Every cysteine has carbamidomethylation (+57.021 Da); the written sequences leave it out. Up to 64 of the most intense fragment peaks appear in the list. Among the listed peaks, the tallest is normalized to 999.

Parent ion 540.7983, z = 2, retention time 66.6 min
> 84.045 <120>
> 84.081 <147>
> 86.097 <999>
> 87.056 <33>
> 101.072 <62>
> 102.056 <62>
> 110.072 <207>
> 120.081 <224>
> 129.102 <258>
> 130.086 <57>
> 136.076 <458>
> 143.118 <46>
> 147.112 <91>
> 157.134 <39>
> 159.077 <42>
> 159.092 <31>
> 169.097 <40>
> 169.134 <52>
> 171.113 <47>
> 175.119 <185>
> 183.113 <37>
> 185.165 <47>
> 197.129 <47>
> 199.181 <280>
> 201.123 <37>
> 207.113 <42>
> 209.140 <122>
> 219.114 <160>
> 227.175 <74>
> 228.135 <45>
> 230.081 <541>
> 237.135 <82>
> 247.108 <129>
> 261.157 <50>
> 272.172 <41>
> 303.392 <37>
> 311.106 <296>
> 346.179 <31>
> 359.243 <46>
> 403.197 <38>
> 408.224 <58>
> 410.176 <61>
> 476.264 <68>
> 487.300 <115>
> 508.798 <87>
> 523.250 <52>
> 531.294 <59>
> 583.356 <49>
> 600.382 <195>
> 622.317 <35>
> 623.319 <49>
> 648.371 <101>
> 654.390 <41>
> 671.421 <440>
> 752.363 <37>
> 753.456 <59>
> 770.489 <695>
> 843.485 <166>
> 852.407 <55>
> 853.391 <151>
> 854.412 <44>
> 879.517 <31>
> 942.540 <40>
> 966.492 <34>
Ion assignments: y1 175.119, y3 359.243, y4 487.300, y5 600.382, y6 671.421, y7 770.489, b2 311.106, b3 410.176, y5-NH3 583.356, y6-NH3 654.390, y7-NH3 753.456, b2-CH4SO 247.108, b3-CH4SO 346.179, parent-CH4SO^2 508.798, VA-CO internal 143.118, VA internal 171.113, imm(Q-NH3) 84.045, imm(L/I) 86.097, imm(Q) 101.072, imm(Y) 136.076
Best hit: YM[Oxidation]VALQIAR
Conf.: confident, 99%
Other possibilities: n/a
Modifications: oxidation on M2; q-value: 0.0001; Protein: Transcription elongation factor SPT6 (SUPT6H, Q7KZ85); Protein's organism: Homo sapiens; Order not fixed by the main ion series: Y1-M2, I7-A8

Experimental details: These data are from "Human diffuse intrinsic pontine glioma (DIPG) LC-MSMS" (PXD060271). The sample comes from Homo sapiens. The study examines how H3.3K27M oncohistones drive CREB5/ID1 expression to sustain stem-like states in diffuse intrinsic pontine glioma (DIPG) cells, and how CREB5 works with the chromatin remodeler BRG1. This dataset is an anti-Flag immunoprecipitation mass spectrometry experiment in DIPG cells, comparing a Flag-tagged bait with an empty vector control. Recorded for this sample: material: cells; extract: anti-Flag immunoprecipitation. Digestion was done with trypsin. Precursors were fragmented using HCD; instrument: Q Exactive HF.